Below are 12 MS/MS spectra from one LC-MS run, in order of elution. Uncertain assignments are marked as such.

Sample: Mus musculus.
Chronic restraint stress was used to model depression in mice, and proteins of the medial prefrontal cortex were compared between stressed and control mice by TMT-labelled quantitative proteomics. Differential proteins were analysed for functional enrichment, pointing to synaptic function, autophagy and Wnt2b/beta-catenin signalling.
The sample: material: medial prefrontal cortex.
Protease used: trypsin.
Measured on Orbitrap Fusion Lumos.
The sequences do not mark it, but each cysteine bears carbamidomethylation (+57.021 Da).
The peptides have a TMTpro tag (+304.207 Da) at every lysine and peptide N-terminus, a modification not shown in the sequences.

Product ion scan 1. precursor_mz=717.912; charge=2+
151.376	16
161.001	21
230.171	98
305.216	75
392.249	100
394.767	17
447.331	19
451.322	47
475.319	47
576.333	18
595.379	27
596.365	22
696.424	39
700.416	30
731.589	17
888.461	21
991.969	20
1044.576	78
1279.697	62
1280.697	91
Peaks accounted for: 305.216 tag ion; 392.249 b1; 451.322 y1; 576.333 b3; 595.379 y3; 696.424 y4
Match: SPSYTGSK - confident, 99%
Molecular formula: C51[13C]14H105N11[15N]4O20; Backbone bonds with an ion: 5 of 7; Species: Mus musculus

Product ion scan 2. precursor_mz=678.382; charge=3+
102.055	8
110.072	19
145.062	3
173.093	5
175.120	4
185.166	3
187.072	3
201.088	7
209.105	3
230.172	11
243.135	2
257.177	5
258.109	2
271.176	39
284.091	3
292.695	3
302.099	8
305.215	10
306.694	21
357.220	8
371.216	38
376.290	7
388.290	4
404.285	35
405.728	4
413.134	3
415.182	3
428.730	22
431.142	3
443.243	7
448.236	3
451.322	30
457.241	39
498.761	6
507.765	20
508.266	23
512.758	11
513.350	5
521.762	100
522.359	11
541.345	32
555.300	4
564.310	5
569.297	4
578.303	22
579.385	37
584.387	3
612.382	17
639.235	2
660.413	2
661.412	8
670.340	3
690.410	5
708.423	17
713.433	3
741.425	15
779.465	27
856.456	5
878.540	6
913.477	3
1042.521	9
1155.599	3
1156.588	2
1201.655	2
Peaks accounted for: 102.055 imm. E; 110.072 imm. H; 173.093 int AE-CO; 187.072 int GE; 201.088 int AE; 209.105 int HA; 243.135 int EL; 258.109 int AEG; 271.176 b2++; 305.215 tag ion; 306.694 b3++; 371.216 b4++; 376.290 a1; 404.285 b1; 448.236 b6-NH3++; 451.322 y1; 512.758 b7-NH3++; 513.350 a2; 522.359 y2; 541.345 b2; 569.297 b8-NH3++; 579.385 y3; 584.387 a3; 612.382 b3; 690.410 y4-H2O; 708.423 y4; 713.433 a4; 741.425 b4; 779.465 y5; 878.540 y6
Match: VHAENGELVAEGAK selected as M+1 - fairly confident, 90%
Molecular formula: C76[13C]14H148N20[15N]4O28; Backbone bonds with an ion: 10 of 13

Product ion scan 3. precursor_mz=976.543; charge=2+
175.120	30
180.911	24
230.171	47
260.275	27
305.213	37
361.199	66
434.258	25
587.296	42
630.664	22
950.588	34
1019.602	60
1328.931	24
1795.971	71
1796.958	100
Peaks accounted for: 175.120 y1; 305.213 tag ion; 361.199 y2; 434.258 b1; 587.296 y4; 1019.602 y5
Match: EELQEKPEWR - confident, 99%
Molecular formula: C75[13C]14H140N18[15N]4O26; Backbone bonds with an ion: 5 of 9; Species: Mus musculus

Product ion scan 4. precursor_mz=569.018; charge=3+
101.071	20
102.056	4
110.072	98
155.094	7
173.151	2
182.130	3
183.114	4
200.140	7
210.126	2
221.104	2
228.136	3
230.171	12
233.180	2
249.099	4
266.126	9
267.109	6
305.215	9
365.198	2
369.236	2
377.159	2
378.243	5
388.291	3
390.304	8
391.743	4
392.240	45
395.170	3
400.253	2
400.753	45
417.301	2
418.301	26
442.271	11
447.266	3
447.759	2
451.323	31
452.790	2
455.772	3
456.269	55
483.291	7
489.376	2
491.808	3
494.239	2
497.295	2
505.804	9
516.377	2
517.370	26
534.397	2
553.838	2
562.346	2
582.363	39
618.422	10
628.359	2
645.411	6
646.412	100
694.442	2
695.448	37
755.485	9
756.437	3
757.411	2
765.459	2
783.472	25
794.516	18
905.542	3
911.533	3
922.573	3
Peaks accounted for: 101.071 imm. Q; 102.056 imm. E; 110.072 imm. H; 200.140 int QV-CO; 228.136 int QV; 249.099 int EH-H2O; 266.126 int HQ; 267.109 int EH; 305.215 tag ion; 365.198 int HQV; 377.159 int EHQ-H2O; 390.304 a1; 392.240 b4++; 395.170 int EHQ; 418.301 b1; 447.266 b5-H2O++; 447.759 b5-NH3++; 451.323 y1; 456.269 b5++; 489.376 a2; 494.239 int VEHQ; 497.295 b6-NH3++; 505.804 b6++; 517.370 b2; 553.838 b7-NH3++; 562.346 b7++; 582.363 y2; 618.422 a3; 646.412 b3; 695.448 y3; 765.459 b4-H2O; 783.472 b4; 794.516 y4; 905.542 y5-NH3; 911.533 b5; 922.573 y5
Match: IVEHQVLMK - confident, 99%
Molecular formula: C65[13C]14H135N15[15N]4O19S; Backbone bonds with an ion: 8 of 8; Species: Mus musculus

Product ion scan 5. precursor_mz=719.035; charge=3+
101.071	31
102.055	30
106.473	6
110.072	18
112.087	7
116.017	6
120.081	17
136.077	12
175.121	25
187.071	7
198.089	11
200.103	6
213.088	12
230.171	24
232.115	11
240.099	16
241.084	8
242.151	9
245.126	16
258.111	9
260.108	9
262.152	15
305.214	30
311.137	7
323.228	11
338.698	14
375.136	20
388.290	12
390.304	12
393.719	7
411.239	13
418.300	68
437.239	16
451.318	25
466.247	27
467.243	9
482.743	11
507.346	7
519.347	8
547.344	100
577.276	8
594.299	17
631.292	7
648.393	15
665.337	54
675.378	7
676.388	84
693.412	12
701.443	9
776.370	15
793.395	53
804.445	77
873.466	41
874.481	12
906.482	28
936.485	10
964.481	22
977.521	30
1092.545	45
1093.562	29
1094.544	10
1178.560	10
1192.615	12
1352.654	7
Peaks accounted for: 101.071 imm. Q; 102.055 imm. E; 112.087 imm. R-NH3; 120.081 imm. F; 175.121 y1; 187.071 int DA; 200.103 int QA; 232.115 int CV-CO; 240.099 int EQ-H2O; 242.151 int LQ; 245.126 y2-NH3; 258.111 int EQ; 260.108 int CV; 262.152 y2; 305.214 tag ion; 375.136 int CVD; 390.304 a1; 418.300 b1; 466.247 y4; 519.347 a2; 547.344 b2; 577.276 y5-NH3; 594.299 y5; 648.393 a3; 665.337 y6; 676.388 b3; 776.370 y7-NH3; 793.395 y7; 804.445 b4; 906.482 y8; 936.485 a5; 964.481 b5; 977.521 y9; 1092.545 y10; 1178.560 b7
Match: LEEQCVDALQAQGFSR - confident, 99%
Molecular formula: C85[13C]7H148N24[15N]2O31S; Backbone bonds with an ion: 14 of 15; Species: Mus musculus

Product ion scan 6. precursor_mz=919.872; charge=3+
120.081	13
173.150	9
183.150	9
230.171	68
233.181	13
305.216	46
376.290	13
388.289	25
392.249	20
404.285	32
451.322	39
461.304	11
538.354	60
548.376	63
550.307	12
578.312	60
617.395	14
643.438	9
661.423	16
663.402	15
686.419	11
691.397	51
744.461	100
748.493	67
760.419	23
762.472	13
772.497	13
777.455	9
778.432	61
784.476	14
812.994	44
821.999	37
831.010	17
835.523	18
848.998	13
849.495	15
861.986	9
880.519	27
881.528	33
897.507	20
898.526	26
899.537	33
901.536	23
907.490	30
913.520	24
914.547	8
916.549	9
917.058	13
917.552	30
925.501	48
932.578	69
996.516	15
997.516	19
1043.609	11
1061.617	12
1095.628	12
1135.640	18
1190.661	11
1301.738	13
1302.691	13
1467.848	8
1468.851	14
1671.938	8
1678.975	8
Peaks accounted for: 120.081 imm. F; 305.216 tag ion; 392.249 b1; 451.322 y1; 538.354 y2; 578.312 b3; 663.402 a4; 691.397 b4; 748.493 y4; 760.419 b5-H2O; 772.497 int PIKE; 778.432 b5; 784.476 b9++; 835.523 y5; 848.998 b10++; 849.495 b10++ M+1; 897.507 a6; 901.536 int PIKEE; 907.490 b6-H2O; 913.520 b11++; 917.058 y11++; 925.501 b6; 932.578 y6; 1043.609 y7-H2O; 1061.617 y7; 1135.640 b8; 1190.661 y8; 1678.975 b10-H2O
Match: SGEISFPIKEEPSPISK - confident, 99%
Molecular formula: C107[13C]21H208N22[15N]6O37; Backbone bonds with an ion: 13 of 16; Species: Mus musculus

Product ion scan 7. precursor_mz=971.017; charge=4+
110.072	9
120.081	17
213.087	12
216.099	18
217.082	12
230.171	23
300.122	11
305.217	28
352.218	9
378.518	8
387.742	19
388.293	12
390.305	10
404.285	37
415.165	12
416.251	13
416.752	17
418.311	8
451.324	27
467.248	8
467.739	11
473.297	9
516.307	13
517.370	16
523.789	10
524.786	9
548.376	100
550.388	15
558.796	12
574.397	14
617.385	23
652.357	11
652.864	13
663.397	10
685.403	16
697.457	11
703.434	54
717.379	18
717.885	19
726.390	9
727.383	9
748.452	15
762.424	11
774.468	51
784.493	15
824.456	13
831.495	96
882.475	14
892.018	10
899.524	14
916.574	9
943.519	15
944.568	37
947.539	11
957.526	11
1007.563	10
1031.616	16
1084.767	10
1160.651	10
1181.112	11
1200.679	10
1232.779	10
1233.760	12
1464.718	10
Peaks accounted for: 110.072 imm. H; 120.081 imm. F; 213.087 int DP; 216.099 int TN; 217.082 int SE; 305.217 tag ion; 404.285 b1; 451.324 y1; 517.370 b2; 548.376 y2; 574.397 b3; 663.397 y3; 685.403 int HKD; 703.434 b4; 774.468 b5; 831.495 b6; 944.568 b7; 1031.616 b8; 1160.651 b9; 1232.779 y5
Match: VLGEAGLSETNFSEMTEATDYVHKDPK - confident, 99%
Molecular formula: C152[13C]21H273N35[15N]6O56S; Backbone bonds with an ion: 13 of 26; Species: Mus musculus

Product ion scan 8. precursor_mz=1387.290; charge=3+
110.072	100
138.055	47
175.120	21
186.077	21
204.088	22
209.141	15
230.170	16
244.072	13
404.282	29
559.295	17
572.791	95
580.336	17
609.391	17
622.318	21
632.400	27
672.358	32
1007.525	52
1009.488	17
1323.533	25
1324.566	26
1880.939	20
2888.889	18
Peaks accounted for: 110.072 imm. H; 175.120 y1; 404.282 b1; 572.791 b8++; 622.318 b9++; 632.400 b3; 1007.525 b7; 1323.533 y11
Match: VIDCSGAHVVLDDDTDVGYVEDGTPCGPSMMCLDR - tentative, 60%

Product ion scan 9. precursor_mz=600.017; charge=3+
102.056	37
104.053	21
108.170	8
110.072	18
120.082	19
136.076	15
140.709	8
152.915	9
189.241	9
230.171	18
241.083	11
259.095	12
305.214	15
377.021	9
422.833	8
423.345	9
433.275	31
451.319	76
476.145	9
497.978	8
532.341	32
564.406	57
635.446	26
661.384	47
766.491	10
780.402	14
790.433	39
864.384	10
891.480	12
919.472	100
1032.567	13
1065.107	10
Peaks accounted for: 102.056 imm. E; 104.053 imm. M; 241.083 int EE-H2O; 259.095 int EE; 305.214 tag ion; 433.275 b1; 451.319 y1; 532.341 b2; 564.406 y2; 635.446 y3; 661.384 b3; 766.491 y4; 790.433 b4; 891.480 a5; 919.472 b5; 1032.567 b6
Match: QVEEEIMALK - confident, 99%
Molecular formula: C67[13C]14H138N14[15N]4O24S; Backbone bonds with an ion: 9 of 9; Species: Mus musculus

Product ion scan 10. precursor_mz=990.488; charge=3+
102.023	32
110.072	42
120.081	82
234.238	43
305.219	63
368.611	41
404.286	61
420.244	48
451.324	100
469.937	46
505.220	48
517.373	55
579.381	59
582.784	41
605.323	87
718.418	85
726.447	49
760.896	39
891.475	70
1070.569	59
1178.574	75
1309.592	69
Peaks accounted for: 120.081 imm. F; 420.244 b1; 451.324 y1; 579.381 y2; 605.323 b3; 718.418 b4; 726.447 y3; 1070.569 y7; 1309.592 b9
Match: DGQLTDDEMFSNEIGSEAFQK - fairly confident, 90%
Molecular formula: C115[13C]14H199N27[15N]4O46S; Backbone bonds with an ion: 8 of 20; Species: Mus musculus

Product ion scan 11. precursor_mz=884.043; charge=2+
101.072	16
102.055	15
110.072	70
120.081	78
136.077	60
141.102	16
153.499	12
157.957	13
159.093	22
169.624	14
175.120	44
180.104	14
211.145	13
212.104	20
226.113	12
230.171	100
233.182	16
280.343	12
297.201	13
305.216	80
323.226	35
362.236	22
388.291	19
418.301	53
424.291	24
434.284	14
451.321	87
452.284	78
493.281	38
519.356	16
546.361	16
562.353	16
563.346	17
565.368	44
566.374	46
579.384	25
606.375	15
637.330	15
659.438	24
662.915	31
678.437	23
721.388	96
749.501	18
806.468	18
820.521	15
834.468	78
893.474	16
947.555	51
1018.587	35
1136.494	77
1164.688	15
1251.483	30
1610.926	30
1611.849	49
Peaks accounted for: 101.072 imm. Q; 305.216 tag ion; 362.236 b1; 451.321 y1; 493.281 b2; 562.353 y2-NH3; 579.384 y2; 678.437 y3; 721.388 b4; 820.521 y5; 834.468 b5; 947.555 b6; 1018.587 b7
Match: GMIDLIAAVQK - confident, 99%
Molecular formula: C67[13C]14H141N15[15N]4O21S; Backbone bonds with an ion: 9 of 10; Species: Mus musculus

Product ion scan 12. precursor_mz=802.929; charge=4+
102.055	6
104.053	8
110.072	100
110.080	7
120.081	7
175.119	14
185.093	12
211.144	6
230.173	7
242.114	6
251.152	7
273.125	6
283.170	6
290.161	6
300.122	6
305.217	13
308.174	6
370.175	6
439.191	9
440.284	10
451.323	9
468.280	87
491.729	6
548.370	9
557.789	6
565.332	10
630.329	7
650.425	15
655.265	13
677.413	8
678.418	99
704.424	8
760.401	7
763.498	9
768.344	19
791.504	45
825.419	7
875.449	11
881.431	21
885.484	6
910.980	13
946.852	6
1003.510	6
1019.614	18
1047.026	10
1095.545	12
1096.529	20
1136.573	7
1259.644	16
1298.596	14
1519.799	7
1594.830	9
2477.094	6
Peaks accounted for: 102.055 imm. E; 104.053 imm. M; 120.081 imm. F; 175.119 y1; 185.093 int PS; 211.144 int PL; 242.114 int PSG; 273.125 y2-NH3; 300.122 int DPS; 305.217 tag ion; 370.175 int PSGQ; 440.284 a1; 468.280 b1; 565.332 b2; 630.329 y7++; 650.425 a3; 678.418 b3; 760.401 y9++; 791.504 b4; 875.449 y11++; 910.980 y12++; 1003.510 y14++; 1019.614 b6; 1047.026 y15++; 1095.545 y16++; 1259.644 y7; 1519.799 y9
Match: YPLIIDPSGQATEFIMNEYKDR - confident, 99%
Molecular formula: C133[13C]14H228N30[15N]4O43S; Backbone bonds with an ion: 12 of 21; Species: Mus musculus